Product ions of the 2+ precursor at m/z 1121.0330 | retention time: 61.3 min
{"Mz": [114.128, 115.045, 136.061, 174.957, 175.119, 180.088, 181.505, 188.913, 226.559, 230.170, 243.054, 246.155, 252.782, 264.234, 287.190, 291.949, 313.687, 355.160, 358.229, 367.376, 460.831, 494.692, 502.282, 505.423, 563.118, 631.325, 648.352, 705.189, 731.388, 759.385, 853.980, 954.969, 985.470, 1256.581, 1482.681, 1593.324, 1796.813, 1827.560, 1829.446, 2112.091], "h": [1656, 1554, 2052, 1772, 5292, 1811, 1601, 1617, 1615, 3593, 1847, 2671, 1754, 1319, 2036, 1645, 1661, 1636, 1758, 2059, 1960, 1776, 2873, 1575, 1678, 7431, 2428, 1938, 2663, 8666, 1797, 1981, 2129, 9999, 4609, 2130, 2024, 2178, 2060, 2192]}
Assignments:
175.119	y1 +R
246.155	y2 +A
1256.581	y14
1482.681	y16 +PE
1796.813	y19 +GEQ
287.190	b1 +(tmt)-G
358.229	b2 +A
502.282	b4 +SG
631.325	b5 +E
759.385	b6 +Q
985.470	b8 +PE
731.388	a6
355.160	int EQP
230.170	intact tag
First choice: (tmt)-GASGEQPEPGEAAAGGAAEEAR, strong, 90%
Monoisotopic mass: 2240.0508 Da
Precursor mass error: +0.3 ppm
Explained intensity: 55%
Bonds covered: 9 of 21
Source protein: Golgi resident protein GCP60 (ACBD3, Q9H3P7)
Neutral mass: 2240.051 Da
Stretches of unproven order: P7-E8, P9-E20

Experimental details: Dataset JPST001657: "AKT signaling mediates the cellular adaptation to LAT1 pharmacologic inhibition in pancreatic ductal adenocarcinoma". Source species: Homo sapiens. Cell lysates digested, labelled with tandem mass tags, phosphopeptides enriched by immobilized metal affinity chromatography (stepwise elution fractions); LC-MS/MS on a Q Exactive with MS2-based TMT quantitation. The peptides result from digestion with trypsin. MS instrument: Q Exactive.